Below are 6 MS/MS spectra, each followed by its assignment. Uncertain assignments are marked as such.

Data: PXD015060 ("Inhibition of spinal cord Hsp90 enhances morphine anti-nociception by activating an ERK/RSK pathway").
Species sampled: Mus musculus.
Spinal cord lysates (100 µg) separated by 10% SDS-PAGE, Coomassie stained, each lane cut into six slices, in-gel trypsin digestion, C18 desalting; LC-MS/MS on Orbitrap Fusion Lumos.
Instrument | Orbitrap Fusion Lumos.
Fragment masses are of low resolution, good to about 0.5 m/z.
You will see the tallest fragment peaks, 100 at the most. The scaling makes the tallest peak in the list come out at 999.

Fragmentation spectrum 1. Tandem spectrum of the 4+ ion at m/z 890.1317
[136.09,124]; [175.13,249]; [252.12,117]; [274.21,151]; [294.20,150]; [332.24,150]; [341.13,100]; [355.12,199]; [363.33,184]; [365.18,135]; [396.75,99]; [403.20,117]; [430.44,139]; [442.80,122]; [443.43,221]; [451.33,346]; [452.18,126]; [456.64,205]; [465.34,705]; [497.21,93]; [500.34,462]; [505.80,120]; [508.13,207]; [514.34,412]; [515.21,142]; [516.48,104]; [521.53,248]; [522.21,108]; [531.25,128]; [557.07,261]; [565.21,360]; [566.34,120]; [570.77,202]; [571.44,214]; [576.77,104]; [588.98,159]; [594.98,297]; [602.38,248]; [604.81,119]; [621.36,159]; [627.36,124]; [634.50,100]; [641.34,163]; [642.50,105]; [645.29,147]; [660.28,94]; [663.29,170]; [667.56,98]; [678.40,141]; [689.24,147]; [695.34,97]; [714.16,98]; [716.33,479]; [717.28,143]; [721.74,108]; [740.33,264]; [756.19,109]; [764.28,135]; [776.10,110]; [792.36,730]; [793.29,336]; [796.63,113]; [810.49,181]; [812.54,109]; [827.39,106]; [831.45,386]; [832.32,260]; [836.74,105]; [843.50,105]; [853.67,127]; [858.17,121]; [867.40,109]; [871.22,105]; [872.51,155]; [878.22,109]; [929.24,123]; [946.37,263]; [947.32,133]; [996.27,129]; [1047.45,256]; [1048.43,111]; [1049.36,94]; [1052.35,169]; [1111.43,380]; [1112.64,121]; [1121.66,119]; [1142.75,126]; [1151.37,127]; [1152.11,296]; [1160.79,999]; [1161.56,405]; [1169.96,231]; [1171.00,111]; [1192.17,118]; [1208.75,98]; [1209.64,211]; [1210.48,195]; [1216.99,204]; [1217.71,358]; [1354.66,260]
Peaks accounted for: y1 at 175.13, y2 at 274.21, y3 at 403.20, y4 at 531.25, y5 at 645.29, y6 at 716.33, y7 at 831.45, y8 at 946.37, y9 at 1047.45, y10 at 1210.48, y12 at 1354.66, y21^2+ at 1209.64, b2 at 294.20, b5 at 663.29, b5^2+ at 332.24, b8^2+ at 514.34, b9^2+ at 570.77, y21-H3PO4^2+ at 1160.79, b5-H3PO4 at 565.21, b7-H3PO4^2+ at 396.75, b8-H3PO4^2+ at 465.34, b7-H3PO4 or b14-H3PO4^2+ at 792.36, imm(Y) at 136.09, b5-H3PO4 13C at 566.34, y6 13C at 717.28, y7 13C at 832.32, y8 13C at 947.32, y9 13C at 1048.43
Potential peptides:
1) RHS[Phospho]SDINHLVTQGRES[Phospho]PEGSYTDDANQEVR (tentative, 55%)
2) RHSS[Phospho]DINHLVTQGRES[Phospho]PEGSYTDDANQEVR (doubtful, 25%)
3) RHS[Phospho]SDINHLVTQGRESPEGS[Phospho]YTDDANQEVR (doubtful, 5%)
4) RHS[Phospho]SDINHLVT[Phospho]QGRESPEGSYTDDANQEVR (doubtful, 5%)

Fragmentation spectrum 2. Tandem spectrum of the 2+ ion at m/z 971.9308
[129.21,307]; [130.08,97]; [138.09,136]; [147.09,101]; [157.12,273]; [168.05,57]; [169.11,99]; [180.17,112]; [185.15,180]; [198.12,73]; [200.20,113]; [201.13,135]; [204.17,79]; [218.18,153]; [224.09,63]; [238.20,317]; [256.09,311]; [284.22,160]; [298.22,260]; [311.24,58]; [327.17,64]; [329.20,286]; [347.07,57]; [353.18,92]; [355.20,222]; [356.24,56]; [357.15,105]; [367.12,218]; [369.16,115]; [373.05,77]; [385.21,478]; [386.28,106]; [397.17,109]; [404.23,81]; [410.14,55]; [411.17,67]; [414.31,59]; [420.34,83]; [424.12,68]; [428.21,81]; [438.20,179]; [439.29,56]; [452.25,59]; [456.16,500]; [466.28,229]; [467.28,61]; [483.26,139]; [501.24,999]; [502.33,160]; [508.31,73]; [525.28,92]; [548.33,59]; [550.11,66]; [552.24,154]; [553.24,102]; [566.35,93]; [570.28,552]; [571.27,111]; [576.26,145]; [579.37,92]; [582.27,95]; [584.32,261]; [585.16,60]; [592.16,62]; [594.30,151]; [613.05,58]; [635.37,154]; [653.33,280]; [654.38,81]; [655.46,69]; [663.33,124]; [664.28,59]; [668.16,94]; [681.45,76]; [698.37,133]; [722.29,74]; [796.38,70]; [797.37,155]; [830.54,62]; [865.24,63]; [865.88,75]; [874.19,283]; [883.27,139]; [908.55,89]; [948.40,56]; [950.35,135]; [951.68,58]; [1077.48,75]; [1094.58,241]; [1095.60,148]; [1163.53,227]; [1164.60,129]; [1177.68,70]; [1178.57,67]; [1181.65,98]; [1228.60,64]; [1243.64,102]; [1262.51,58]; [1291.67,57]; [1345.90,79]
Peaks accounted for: y1 at 147.09, y2 at 218.18, y3 at 347.07, y4 at 404.23, y5 at 501.24, y6 at 668.16, y7 at 796.38, b2 at 185.15, b3 at 256.09, b4 at 385.21, b5 at 456.16, b6 at 584.32, y1-H2O at 129.21, y2-H2O at 200.20, y2-NH3 at 201.13, y3-H2O at 329.20, y5-H2O at 483.26, y6-H3PO4 at 570.28, y7-H3PO4 at 698.37, y8-H3PO4 at 797.37, y10-H2O at 1077.48, y11-H3PO4 at 1094.58, b2-NH3 at 168.05, b3-H2O at 238.20, b4-H2O at 367.12, b5-H2O at 438.20, b6-H2O at 566.35, b7-H3PO4 at 653.33, b9-H3PO4^2+ at 411.17, b12-H3PO4 at 1177.68, a2 at 157.12, a4 at 357.15, a5 at 428.21, b4 13C at 386.28, b5-H2O 13C at 439.29, y5 13C at 502.33, y6-H3PO4 13C at 571.27, b6 13C at 585.16, b7-H3PO4 13C at 654.38
Potential peptides:
1) SPAEAKS[Phospho]PAEVKS[Phospho]PGEAK (confident, 99%)

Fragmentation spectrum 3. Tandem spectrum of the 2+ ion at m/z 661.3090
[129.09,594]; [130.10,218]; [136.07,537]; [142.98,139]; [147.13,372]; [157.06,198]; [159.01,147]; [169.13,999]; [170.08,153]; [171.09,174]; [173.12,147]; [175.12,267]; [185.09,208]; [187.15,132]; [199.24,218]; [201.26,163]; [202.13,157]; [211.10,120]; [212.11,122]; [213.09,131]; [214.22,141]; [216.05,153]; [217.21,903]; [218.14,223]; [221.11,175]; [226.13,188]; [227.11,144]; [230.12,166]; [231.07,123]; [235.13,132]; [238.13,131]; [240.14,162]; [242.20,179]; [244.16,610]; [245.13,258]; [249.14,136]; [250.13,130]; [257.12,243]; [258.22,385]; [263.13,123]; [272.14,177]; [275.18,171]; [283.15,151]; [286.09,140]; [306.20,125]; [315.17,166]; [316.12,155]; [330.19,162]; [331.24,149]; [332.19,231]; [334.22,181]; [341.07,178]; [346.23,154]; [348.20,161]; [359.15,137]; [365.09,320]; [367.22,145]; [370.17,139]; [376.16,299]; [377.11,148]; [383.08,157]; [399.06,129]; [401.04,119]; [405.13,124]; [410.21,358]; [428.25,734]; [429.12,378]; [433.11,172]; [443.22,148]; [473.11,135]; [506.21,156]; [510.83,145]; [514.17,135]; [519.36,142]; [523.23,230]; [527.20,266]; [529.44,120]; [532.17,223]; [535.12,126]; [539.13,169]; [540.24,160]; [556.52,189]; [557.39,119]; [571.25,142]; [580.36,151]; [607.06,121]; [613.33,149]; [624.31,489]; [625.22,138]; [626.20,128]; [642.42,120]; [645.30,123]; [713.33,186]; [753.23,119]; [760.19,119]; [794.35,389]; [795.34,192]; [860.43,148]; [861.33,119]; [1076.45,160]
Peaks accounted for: y1 at 147.13, y2 at 244.16, y3 at 315.17, y4 at 428.25, y5 at 527.20, y6 at 624.31, b7 at 794.35, y1-H2O at 129.09, y2-H2O at 226.13, y4-H2O at 410.21, b2-NH3 at 242.20, b11-H3PO4 at 1076.45, y6 13C at 625.22
Potential peptides:
1) [Gln->pyro-Glu]-QFPCT[Phospho]GPVIAPK at M+1 (confident, 99%)

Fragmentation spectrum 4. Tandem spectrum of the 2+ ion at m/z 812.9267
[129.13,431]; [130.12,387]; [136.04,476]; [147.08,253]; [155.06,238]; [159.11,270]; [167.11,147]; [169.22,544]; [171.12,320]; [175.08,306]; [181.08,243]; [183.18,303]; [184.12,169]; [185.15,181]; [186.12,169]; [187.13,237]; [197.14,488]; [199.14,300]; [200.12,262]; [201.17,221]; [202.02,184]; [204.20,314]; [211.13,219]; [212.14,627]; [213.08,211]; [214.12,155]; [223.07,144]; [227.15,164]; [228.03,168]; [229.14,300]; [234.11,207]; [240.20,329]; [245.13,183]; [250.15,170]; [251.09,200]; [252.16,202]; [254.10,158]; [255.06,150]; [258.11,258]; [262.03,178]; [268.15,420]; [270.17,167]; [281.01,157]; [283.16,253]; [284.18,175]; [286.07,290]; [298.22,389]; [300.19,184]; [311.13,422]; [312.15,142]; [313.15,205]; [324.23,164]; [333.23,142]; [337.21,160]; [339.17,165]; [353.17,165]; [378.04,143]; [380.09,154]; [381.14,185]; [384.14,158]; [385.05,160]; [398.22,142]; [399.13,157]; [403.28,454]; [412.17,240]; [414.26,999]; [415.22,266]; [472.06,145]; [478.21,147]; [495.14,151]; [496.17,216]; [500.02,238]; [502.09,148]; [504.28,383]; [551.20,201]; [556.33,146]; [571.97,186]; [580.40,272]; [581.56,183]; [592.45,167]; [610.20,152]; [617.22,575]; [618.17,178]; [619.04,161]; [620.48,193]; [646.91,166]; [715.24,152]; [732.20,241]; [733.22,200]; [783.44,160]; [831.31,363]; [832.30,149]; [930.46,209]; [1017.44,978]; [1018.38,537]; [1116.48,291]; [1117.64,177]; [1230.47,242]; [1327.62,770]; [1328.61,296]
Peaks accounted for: none
Potential peptides: unidentified

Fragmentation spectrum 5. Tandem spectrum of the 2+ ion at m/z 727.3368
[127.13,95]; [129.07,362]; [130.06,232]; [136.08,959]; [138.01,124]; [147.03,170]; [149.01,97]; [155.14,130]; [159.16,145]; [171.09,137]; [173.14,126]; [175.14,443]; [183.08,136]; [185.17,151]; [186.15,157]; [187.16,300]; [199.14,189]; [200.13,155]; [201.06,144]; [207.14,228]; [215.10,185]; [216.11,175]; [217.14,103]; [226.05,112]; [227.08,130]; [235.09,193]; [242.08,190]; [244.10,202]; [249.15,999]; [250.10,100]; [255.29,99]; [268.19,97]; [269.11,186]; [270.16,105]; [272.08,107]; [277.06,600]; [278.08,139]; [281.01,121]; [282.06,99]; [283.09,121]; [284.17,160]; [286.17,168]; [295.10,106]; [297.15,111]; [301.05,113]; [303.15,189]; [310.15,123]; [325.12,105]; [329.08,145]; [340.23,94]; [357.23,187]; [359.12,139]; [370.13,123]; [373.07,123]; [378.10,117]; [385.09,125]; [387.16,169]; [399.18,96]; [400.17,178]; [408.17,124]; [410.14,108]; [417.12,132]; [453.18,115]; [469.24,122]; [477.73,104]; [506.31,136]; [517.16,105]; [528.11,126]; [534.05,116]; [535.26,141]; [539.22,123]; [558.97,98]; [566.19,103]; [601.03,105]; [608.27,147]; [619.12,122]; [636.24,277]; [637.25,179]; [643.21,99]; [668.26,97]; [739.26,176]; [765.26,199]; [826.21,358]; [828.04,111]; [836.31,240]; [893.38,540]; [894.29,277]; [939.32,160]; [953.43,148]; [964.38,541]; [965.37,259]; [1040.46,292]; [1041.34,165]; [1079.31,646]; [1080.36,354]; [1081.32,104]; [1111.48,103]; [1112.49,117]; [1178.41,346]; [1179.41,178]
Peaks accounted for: y1 at 147.03, b3 at 329.08, b6 at 739.26, b7 at 836.31, b8 at 893.38, b9 at 964.38, b11 at 1178.41, y1-H2O at 129.07, b2-NH3 at 183.08, b4-NH3 at 399.18, a3 at 301.05, b8 13C at 894.29, b9 13C at 965.37, b11 13C at 1179.41
Potential peptides:
1) QAESRS[Phospho]PGAITEK (tentative, 60%)
2) QAES[Phospho]RSPGAITEK (doubtful, 25%)
3) QAESRSPGAIT[Phospho]EK (doubtful, 5%)

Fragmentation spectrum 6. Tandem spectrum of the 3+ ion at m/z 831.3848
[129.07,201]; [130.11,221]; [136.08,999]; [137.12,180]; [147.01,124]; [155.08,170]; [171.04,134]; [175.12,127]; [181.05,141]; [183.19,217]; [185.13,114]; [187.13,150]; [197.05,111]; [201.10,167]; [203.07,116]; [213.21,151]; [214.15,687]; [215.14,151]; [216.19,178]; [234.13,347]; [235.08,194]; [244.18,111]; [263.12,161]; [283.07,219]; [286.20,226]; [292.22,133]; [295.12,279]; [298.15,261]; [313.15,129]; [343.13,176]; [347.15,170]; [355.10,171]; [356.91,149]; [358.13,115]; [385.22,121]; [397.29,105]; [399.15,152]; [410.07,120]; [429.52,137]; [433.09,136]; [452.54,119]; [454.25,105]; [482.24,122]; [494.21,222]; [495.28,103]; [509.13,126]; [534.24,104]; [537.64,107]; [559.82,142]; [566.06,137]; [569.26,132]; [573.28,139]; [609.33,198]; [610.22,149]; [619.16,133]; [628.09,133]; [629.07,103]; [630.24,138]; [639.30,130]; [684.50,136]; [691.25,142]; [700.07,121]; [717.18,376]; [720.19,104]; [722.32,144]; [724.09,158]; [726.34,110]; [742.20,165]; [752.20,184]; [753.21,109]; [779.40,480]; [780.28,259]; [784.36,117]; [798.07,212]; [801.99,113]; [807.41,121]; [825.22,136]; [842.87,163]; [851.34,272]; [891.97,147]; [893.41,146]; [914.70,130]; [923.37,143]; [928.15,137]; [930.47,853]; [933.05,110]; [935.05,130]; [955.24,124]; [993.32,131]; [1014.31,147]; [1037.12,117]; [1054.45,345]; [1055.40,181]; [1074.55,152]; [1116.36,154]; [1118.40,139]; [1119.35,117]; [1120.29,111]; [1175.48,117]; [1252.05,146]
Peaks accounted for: none
Potential peptides: no peptide assigned